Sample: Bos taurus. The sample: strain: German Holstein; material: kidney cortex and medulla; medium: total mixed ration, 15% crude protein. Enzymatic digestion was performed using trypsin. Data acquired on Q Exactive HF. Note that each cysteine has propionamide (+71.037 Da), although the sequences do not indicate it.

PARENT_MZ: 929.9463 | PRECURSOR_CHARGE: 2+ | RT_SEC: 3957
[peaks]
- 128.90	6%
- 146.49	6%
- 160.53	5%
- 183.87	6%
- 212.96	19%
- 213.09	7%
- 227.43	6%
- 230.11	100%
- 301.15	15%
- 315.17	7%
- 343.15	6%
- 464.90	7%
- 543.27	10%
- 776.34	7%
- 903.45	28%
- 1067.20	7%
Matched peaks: 230.11 y2; 301.15 y3; 543.27 b5; 213.09 y2-NH3; 315.17 b3
Putative peptide: SLNVEPDGTGLTCSLAPN [60%]
Measured neutral mass: 1857.878 Da